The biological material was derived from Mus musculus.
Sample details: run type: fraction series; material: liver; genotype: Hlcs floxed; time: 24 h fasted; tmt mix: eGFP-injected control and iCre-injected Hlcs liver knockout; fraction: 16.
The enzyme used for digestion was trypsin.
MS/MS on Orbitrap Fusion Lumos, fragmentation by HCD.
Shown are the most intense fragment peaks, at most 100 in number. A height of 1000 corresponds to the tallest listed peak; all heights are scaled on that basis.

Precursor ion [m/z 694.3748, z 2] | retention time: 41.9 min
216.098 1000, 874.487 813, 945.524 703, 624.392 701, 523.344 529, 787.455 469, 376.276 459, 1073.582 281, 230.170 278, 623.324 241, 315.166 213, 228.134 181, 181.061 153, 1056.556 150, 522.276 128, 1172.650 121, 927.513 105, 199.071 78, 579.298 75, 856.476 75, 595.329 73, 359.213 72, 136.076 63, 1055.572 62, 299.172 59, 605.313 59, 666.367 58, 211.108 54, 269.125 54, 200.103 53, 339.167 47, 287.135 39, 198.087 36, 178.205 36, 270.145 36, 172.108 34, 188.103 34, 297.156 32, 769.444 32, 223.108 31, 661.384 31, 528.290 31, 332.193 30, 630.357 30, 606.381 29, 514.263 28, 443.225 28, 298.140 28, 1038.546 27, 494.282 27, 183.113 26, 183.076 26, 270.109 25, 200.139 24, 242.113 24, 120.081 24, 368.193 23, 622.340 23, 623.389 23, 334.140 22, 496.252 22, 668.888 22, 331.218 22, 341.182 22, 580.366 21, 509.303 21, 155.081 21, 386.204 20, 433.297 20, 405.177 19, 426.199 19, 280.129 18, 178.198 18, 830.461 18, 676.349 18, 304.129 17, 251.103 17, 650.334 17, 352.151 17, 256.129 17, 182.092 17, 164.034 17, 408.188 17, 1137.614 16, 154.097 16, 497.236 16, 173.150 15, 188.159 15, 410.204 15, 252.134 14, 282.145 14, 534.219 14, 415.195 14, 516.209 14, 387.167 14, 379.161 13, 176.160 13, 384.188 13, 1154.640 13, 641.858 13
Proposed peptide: SQVQASYTFK[TMT6plex] [99%]
Calculated mass: 1386.7346 Da
Bonds covered: 8 of 9
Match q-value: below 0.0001
Stretches of unproven order: S1-Q2
Ions assigned: immonium F 120.081; immonium Y 136.076; int(QA-CO) 172.108; a2 188.103; b2-H2O 198.087; b2-NH3 199.071; int(QA) 200.103; int(QV-CO) 200.139; b2 216.098; int(SY-CO) 223.108; int(QV) 228.134; tag ion 230.170; int(SY) 251.103; int(QAS-H2O) 269.125; int(QAS) 287.135; b3-H2O 297.156; b3-NH3 298.140; int(VQA) 299.172; b3 315.166; int(SYT-H2O) 334.140; int(SYT) 352.151; y1 376.276; int(VQAS) 386.204; b4-NH3 426.199; b4 443.225; b5-H2O 496.252; b5-NH3 497.236; b5 514.263; y2 523.344; y7-H2O++ 528.290; y3-H2O 606.381; y3 624.392; y9-H2O++ 641.858; y4-H2O 769.444; y4 787.455; y5-H2O 856.476; y5 874.487; y6-H2O 927.513; y6 945.524; y7-H2O 1055.572; y7-NH3 1056.556; y7 1073.582; y8-H2O 1154.640; y8 1172.650